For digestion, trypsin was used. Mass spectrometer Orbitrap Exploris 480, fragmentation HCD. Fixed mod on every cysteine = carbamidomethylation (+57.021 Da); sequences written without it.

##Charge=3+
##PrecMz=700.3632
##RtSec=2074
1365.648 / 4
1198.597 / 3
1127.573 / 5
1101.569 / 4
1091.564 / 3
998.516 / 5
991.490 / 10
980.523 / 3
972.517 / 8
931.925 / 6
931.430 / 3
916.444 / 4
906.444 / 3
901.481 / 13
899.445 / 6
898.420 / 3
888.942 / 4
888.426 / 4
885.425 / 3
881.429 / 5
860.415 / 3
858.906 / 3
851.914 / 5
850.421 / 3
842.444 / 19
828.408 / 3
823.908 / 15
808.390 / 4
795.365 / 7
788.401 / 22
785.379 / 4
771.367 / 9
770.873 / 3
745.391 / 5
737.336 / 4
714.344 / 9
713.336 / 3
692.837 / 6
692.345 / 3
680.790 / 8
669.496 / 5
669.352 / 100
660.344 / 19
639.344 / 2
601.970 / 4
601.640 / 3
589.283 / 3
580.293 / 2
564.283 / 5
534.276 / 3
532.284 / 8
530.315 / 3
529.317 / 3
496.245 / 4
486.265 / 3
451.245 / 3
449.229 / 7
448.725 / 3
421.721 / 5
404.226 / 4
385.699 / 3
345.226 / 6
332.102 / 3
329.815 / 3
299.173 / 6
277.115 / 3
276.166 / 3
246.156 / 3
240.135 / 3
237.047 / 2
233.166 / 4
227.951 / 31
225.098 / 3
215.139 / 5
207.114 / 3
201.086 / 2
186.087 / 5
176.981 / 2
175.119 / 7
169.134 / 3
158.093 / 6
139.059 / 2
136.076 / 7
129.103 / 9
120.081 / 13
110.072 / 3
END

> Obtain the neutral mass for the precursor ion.
2098.068 Da; that is (m/z − 1.00728) times 3.

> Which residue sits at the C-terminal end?
Residue: arginine (R).

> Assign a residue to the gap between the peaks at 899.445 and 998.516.
The separation is 99.071, consistent with valine (V) at residue mass 99.068.

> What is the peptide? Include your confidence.
ELGLKNEDVEALQQQQTR
Match confidence: almost certain

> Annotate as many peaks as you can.
158.093: y1-NH3; 175.119: y1; 215.139: a2; 276.166: y2; 385.699: y6-H2O^2; 404.226: y3; 451.245: y7^2; 532.284: y4; 564.283: b10^2; 660.344: y5; 714.344: y12-NH3^2; 770.873: y13-H2O^2; 771.367: y6-NH3; 788.401: y6; 881.429: b8-H2O; 899.445: b8; 901.481: y7; 972.517: y8; 998.516: b9; 1101.569: y9; 1198.597: b11